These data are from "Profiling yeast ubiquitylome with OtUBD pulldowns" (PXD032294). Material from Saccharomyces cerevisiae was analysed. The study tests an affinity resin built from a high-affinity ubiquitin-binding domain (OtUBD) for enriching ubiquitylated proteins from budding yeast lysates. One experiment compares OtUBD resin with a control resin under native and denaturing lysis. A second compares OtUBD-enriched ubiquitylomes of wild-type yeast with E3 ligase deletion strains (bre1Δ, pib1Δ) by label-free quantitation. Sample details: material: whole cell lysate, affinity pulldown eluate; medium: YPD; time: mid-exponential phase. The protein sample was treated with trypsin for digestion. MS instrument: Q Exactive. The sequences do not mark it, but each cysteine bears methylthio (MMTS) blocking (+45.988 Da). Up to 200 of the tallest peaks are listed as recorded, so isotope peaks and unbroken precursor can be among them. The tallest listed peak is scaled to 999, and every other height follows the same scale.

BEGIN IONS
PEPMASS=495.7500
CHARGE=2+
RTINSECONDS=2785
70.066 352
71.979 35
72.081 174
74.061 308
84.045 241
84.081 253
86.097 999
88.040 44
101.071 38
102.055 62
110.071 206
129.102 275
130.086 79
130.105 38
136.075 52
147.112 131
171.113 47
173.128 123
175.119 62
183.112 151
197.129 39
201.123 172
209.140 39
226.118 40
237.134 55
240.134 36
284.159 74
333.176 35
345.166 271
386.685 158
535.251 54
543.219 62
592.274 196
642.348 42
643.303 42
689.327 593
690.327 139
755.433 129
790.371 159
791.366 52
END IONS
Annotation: 70.066 imm P; 74.061 imm T; 84.045 imm E-H2O; 84.081 imm K-NH3; 86.097 imm L/I; 102.055 imm E; 129.102 y1-H2O; 130.086 y1-NH3; 130.105 y1-H2O isotope; 147.112 y1; 173.128 a2; 183.112 b2-H2O; 201.123 b2; 226.118 internal-PGA; 284.159 b3-H2O; 333.176 y3; 345.166 y7++; 386.685 y8-H2O++; 535.251 y5; 543.219 internal-PGAMGE; 592.274 y6; 689.327 y7; 690.327 y7 isotope; 790.371 y8
Leading candidate: LSTPGAMGEK
Probability correct: 99%
Also possible: none close
Molecular formula: C41H71N11O15S | Calculated mass: 989.4852 Da | Intensity explained: 82% | Bonds covered: 6 of 9 | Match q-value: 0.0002 | Protein: Protein HOL1 (HOL1, P53389) | Taxon: Saccharomyces cerevisiae | Neutral mass: 989.485 Da